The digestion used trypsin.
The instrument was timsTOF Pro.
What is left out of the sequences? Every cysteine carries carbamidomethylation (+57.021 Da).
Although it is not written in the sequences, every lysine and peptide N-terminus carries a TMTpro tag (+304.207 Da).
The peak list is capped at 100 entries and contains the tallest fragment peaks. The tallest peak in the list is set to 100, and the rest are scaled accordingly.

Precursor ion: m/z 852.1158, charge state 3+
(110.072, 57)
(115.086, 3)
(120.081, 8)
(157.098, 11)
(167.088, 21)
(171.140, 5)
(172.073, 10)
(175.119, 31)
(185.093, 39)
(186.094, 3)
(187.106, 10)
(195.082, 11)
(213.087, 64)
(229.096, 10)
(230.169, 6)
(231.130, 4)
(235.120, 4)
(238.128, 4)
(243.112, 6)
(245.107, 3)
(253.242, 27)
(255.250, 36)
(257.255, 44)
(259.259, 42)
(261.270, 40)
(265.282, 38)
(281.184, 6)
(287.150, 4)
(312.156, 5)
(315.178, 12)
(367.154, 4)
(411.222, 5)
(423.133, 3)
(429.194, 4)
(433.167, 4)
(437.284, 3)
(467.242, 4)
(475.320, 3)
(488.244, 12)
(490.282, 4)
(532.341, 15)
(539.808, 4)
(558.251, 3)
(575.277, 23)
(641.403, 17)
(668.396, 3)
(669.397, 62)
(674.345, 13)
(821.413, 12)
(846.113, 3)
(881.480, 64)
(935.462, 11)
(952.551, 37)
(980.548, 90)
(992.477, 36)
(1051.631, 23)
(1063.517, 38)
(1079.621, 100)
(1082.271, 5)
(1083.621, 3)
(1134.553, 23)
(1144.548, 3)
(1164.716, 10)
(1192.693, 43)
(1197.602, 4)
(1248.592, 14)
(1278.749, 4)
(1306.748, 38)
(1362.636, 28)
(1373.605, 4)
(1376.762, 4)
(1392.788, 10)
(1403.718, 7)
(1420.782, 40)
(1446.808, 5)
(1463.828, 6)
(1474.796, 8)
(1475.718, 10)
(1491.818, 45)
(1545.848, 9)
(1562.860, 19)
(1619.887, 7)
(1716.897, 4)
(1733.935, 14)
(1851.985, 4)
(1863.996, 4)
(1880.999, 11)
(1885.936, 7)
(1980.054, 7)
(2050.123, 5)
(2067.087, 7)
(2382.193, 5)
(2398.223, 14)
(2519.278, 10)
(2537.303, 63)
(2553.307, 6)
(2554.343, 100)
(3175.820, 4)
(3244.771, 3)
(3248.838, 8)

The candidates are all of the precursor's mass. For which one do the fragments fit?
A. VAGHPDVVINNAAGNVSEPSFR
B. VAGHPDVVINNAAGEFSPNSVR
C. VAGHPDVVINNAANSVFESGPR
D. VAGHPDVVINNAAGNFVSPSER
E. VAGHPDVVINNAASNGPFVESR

VAGHPDVVINNAAGNFVSPSER, choice D.

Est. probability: 99%
Peak annotations: p at 2554.343; b8 at 1079.621; b7 at 980.548; b6 at 881.480; int PD at 213.087; b4 at 669.397; imm(H) at 110.072; b12 at 1491.818; b9 at 1192.693; b11 at 1420.782; int SP at 185.093; y10 at 1063.517; b10 at 1306.748; a7 at 952.551; y9 at 992.477; y1 at 175.119; y13 at 1362.636; y5 at 575.277; y11 at 1134.553; b13 at 1562.860; a4 at 641.403; b3 at 532.341; y12 at 1248.592; b15 at 1733.935; y6 at 674.345; y7 at 821.413; y4 at 488.244; y8 at 935.462; b16 at 1880.999; int SP-28 at 157.098; int VS at 187.106; a11 at 1392.788; y14 at 1475.718; int GN at 172.073; b13-17 at 1545.848; b12-17 at 1474.796; imm(F) at 120.081; b17 at 1980.054; y18 at 1885.936; b14 at 1619.887; b18 at 2067.087; a12 at 1463.828; int PDVV at 411.222; int PDV at 312.156; a10 at 1278.749; int HP at 235.120; b15-17 at 1716.897; p-18^3 at 846.113; b2 at 475.320; y5-17 at 558.251; int SP 13C at 186.094